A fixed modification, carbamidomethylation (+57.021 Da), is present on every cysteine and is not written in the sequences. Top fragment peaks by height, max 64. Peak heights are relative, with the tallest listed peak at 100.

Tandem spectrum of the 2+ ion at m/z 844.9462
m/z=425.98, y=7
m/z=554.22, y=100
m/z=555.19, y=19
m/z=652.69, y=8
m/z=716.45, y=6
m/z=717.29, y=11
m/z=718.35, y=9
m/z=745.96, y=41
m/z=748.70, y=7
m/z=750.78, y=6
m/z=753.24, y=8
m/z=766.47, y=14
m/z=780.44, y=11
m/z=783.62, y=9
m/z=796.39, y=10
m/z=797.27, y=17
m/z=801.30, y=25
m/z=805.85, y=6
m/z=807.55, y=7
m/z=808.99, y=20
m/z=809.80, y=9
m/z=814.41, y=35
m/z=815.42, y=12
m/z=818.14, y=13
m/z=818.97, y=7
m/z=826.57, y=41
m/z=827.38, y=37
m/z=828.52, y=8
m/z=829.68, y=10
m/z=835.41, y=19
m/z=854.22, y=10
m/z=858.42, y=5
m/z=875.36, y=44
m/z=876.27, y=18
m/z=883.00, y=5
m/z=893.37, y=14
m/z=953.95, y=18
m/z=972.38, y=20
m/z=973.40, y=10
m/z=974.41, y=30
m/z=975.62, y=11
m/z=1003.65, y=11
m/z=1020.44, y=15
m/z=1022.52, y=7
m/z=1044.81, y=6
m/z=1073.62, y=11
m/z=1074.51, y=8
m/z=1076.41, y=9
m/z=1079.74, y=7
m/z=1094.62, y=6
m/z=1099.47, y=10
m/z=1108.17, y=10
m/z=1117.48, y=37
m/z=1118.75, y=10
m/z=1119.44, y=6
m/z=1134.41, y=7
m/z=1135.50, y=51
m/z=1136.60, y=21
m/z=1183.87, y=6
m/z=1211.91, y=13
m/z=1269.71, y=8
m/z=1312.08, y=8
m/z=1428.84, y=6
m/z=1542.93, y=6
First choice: AIDSTQVVGTYPPVNK
Confidence in the match: firm, 99%
Mass error: -0.1 ppm | Bonds covered: 6 of 15 | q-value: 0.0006 | Protein: Uncharacterized protein (KP509_04G010600, A0A8T2UQC2) | Position in protein: 62-77 | Organism: Ceratopteris richardii | Order not shown by the fragments: A1-I2, D3-Q6, G9-T10, P12-K16
Ions assigned:
mz,ion
554.22,y5
555.19,y5 iso1
717.29,y6
753.24,y14 2+
796.39,b8-H2O
797.27,b8-NH3
801.30,y7-NH3
814.41,b8
815.42,b8 iso1
858.42,y8-NH3
875.36,y8
876.27,y8 iso1
972.38,b10
973.40,b10 iso1
974.41,y9
1073.62,y10
1074.51,y10 iso1
1117.48,b11-H2O
1135.50,b11
1136.60,b11 iso1

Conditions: The specimen is from Ceratopteris richardii. The sample: run type: fraction series; material: frond extract; extract: native extract, size exclusion chromatography. Enzyme: trypsin. Measurements were performed with Orbitrap Fusion as the instrument. Low-resolution MS/MS; allow 0.5 m/z on fragment masses.